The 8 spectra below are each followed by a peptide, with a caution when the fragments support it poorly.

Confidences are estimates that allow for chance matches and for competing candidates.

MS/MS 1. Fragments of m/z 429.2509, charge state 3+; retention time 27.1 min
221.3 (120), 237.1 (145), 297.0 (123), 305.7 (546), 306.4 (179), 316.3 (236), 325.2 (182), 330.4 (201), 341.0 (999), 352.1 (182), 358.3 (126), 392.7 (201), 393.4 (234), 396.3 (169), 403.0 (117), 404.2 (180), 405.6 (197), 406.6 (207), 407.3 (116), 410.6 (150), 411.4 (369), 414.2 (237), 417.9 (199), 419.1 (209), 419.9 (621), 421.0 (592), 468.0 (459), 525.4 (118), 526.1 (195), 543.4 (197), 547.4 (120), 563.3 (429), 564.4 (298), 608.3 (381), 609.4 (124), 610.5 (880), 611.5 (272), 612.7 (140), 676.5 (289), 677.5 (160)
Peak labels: [(237.1, "b2+"), (305.7, "y5++"), (352.1, "b3+"), (468.0, "y8++"), (525.4, "y9++"), (563.3, "b5+"), (610.5, "y5+"), (611.5, "y5+ iso1"), (676.5, "b6+"), (677.5, "b6+ iso1")]
Best hit: VHDPNIPLRPK
Confidence: confident
Other contenders: n/a
Protein match: E3 ubiquitin-protein ligase UBR1 (UBR1, P19812) | Residues: 643-653

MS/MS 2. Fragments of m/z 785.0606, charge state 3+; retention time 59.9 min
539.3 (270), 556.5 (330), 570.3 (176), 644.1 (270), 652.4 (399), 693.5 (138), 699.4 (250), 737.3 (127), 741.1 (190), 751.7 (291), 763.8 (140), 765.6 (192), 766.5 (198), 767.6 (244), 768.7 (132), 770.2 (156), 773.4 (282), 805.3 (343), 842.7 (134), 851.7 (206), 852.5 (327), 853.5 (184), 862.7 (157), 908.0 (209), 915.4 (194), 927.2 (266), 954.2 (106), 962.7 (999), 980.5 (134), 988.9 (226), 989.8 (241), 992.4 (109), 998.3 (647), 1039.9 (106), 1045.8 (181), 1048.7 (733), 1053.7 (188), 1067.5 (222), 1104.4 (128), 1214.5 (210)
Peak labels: [(539.3, "y4+"), (570.3, "b11++"), (644.1, "b12++"), (652.4, "y5+"), (737.3, "y19+++"), (741.1, "y12++"), (751.7, "b14++"), (765.6, "y6+"), (805.3, "y13++"), (851.7, "b16++"), (852.5, "y7+"), (853.5, "y7+ iso1"), (862.7, "y14++"), (908.0, "b17++"), (927.2, "y15++"), (962.7, "y16++"), (980.5, "y8+"), (998.3, "y17++"), (1048.7, "y18++"), (1053.7, "b19++"), (1067.5, "y9+"), (1104.4, "b20++"), (1214.5, "y10+")]
Best hit: GSITAAEDKHEFSQSIIYQTK
Confidence: confident
Other contenders: n/a
Protein match: Pleiotropic ABC efflux transporter of multiple drugs (PDR5, P33302) | Residues: 1169-1189

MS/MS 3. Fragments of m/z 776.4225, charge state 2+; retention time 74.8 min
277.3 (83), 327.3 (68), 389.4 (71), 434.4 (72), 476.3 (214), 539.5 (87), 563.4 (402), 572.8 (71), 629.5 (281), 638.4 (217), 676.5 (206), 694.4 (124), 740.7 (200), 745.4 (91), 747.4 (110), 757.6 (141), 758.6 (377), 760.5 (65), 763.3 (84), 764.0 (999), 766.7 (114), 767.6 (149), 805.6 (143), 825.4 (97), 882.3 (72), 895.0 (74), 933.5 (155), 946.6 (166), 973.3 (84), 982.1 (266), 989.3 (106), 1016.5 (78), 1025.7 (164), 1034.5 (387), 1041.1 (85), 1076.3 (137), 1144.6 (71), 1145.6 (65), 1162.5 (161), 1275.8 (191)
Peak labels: [(277.3, "b2+"), (389.4, "y3+"), (476.3, "y4+"), (563.4, "y5+"), (572.8, "y10-H2O++"), (629.5, "y11-H2O++"), (638.4, "y11++"), (676.5, "y6+"), (747.4, "b6+"), (767.6, "precursor-H2O++"), (805.6, "y7+"), (933.5, "y8+"), (1016.5, "y9-H2O+"), (1034.5, "y9+"), (1144.6, "y10-H2O+"), (1162.5, "y10+"), (1275.8, "y11+")]
Best hit: YILQTQELSSTLR
Confidence: confident
Other contenders: n/a
Protein match: Pre-mRNA-splicing factor CWC22 (CWC22, P53333) | Residues: 179-191

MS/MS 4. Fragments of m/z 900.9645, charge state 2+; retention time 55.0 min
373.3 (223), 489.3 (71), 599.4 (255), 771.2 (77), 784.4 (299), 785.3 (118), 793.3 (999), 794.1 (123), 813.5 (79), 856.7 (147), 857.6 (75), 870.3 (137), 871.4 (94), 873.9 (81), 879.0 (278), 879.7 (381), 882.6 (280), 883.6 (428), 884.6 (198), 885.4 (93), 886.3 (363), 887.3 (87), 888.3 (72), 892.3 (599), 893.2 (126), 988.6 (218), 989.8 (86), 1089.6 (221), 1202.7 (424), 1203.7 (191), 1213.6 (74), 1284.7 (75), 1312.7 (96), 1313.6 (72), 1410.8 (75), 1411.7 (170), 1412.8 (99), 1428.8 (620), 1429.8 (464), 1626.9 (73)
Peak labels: [(373.3, "b3+"), (489.3, "y5+"), (599.4, "b5+"), (793.3, "y15++"), (892.3, "precursor-H2O++"), (988.6, "y10+"), (1089.6, "y11+"), (1202.7, "y12+"), (1203.7, "y12+ iso1"), (1213.6, "b11+"), (1284.7, "a12+"), (1312.7, "b12+"), (1410.8, "y14-H2O+"), (1411.7, "b13+"), (1412.8, "b13+ iso1"), (1428.8, "y14+"), (1429.8, "y14+ iso1"), (1626.9, "b16+")]
Best hit: SERPELTSAQNVVTGGR
Confidence: confident
Other contenders: n/a
Protein match: Probable electron transfer flavoprotein subunit alpha, mitochondrial (AIM45, Q12480) | Residues: 216-232

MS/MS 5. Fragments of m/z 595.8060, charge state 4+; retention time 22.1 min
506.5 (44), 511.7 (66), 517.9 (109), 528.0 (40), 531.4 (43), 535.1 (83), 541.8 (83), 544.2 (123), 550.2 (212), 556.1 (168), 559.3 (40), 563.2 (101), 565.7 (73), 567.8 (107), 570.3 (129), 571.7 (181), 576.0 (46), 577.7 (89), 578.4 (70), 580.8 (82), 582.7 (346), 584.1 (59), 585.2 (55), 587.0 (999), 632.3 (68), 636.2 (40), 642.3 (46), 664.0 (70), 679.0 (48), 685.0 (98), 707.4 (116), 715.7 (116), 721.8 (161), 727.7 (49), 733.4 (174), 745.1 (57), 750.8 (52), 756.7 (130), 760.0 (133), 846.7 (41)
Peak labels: [(517.9, "y15+++"), (531.4, "y5+"), (571.7, "y11++"), (632.3, "y6+"), (664.0, "y13++"), (685.0, "y19+++"), (707.4, "y14++"), (733.4, "y7+"), (756.7, "y21+++"), (846.7, "y8+")]
Best hit: LSQKEEDHSGKPPTITTSPAEK
Confidence: confident
Other contenders: n/a
Protein match: Down-regulator of invasive growth 2 (DIG2, Q03373) | Residues: 67-88

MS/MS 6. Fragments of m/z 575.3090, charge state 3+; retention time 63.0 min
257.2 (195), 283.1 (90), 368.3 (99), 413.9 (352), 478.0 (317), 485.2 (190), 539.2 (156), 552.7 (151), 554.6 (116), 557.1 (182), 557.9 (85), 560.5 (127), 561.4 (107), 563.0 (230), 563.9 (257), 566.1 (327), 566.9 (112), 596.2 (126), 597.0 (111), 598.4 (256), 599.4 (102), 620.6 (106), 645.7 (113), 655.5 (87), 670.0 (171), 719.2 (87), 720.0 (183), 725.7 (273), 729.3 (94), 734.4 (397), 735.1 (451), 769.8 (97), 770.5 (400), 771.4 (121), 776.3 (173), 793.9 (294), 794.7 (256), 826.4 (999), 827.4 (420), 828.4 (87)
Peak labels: no ion series assigned
Best hit: unknown

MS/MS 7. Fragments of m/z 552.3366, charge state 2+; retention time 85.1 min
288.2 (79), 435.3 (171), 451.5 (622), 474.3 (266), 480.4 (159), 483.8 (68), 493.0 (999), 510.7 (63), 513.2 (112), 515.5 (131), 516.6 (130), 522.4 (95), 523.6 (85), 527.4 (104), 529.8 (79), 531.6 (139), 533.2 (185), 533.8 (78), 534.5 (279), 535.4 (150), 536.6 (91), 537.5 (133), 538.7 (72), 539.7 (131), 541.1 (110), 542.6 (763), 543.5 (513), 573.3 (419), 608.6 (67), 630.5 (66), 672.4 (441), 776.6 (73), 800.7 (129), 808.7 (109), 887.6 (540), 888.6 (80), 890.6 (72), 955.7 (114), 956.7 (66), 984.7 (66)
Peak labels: no ion series assigned
Best hit: not identified

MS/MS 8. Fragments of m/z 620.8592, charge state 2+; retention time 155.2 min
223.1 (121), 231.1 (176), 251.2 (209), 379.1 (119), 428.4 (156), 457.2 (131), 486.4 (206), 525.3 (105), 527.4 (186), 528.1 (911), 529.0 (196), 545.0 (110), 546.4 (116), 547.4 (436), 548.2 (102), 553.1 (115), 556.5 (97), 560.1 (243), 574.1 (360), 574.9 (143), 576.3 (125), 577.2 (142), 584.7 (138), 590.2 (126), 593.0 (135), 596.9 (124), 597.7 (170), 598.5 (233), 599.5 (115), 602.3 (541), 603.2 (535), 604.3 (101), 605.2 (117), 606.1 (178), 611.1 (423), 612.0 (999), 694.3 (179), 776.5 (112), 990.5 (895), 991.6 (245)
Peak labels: no ion series assigned
Best hit: not identified

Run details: The sample originates from Saccharomyces cerevisiae. Peptides were produced with trypsin as the protease. Analysis was carried out on LTQ Orbitrap. Expect fragment mass errors of up to 0.5 m/z.